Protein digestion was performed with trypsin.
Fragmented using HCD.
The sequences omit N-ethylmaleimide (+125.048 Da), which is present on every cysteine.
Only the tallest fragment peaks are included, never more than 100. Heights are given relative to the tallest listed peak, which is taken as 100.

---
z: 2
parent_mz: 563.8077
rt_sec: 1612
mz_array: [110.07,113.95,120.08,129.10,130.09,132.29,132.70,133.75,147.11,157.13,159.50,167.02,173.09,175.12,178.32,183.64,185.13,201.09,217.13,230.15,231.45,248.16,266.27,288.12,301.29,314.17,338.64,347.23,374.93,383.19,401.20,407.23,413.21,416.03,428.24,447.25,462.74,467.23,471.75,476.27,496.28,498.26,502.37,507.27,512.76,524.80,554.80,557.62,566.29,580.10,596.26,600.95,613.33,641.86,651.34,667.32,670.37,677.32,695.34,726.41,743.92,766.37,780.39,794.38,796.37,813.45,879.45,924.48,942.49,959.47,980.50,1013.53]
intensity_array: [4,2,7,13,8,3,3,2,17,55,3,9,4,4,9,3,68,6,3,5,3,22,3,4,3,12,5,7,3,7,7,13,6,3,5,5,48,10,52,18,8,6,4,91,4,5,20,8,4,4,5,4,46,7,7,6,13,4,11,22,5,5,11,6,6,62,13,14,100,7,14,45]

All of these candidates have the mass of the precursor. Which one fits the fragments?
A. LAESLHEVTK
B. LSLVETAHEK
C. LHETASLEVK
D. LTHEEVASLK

It is A, LAESLHEVTK.

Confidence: very strong, 99%
Fragment ions: 110.07 (imm(H)), 129.10 (y1-18), 130.09 (y1-17), 147.11 (y1), 157.13 (a2), 173.09 (int(AE-28)), 185.13 (b2), 201.09 (int(AE)), 230.15 (y2-18), 248.16 (y2), 288.12 (int(AES)), 314.17 (b3), 347.23 (y3), 383.19 (b4-18), 401.20 (b4), 407.23 (y7^2+), 462.74 (y8-18^2+), 467.23 (int(ESLH)), 471.75 (y8^2+), 476.27 (y4), 496.28 (b5-18), 498.26 (y9-18^2+), 507.27 (y9^2+), 554.80 (parent-18^2+), 613.33 (y5), 651.34 (b6), 726.41 (y6), 780.39 (b7), 813.45 (y7), 879.45 (b8), 924.48 (y8-18), 942.49 (y8), 980.50 (b9), 1013.53 (y9)